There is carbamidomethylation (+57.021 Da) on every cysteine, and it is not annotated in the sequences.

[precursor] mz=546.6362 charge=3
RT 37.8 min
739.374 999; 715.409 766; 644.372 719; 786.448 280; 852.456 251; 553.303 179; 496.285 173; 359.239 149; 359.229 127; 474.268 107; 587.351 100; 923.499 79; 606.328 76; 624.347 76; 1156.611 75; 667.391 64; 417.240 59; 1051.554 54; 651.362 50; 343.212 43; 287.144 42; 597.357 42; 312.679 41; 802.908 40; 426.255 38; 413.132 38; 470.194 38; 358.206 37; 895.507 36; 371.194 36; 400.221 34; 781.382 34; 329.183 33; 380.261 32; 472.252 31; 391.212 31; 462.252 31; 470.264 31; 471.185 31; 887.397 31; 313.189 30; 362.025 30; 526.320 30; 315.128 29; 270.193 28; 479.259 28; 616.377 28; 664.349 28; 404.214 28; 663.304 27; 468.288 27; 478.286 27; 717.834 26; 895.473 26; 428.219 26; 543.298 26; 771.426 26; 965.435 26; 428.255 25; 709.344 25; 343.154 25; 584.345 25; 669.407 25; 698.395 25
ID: RLPEGADIAAGIDALR - secure
PTMs: none | Chemical formula: C70H120N22O23 | Theoretical neutral mass: 1636.8897 Da | Precursor mass error: -1.8 ppm | Share of listed intensity explained: 69% | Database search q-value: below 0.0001 | Protein match: Chromosome segregation and condensation protein B scpB (scpB, A0A0H3C850) | Position in protein: 32-47 | Organism: Caulobacter vibrioides | Neutral mass: 1636.887 Da | Stretches of unproven order: R1-L2, P3-E4, A14-R16
Peak assignments:
270.193: b2
312.679: b6++
313.189: IAAG internal
358.206: y7++
359.239: y3
371.194: ADIA internal
462.252: b9++
474.268: y4
479.259: b4-NH3
496.285: b4
543.298: y11++
587.351: y5
624.347: b6
644.372: y6
715.409: y7
739.374: b7
786.448: y8
852.456: b8
923.499: b9
1051.554: b11

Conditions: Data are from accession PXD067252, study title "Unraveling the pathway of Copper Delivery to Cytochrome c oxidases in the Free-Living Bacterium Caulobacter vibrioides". Species of origin: Caulobacter vibrioides NA1000. Sample conditions: strain: NA1000; material: whole cells. Digestion enzyme: trypsin. Acquisition instrument: timsTOF Pro.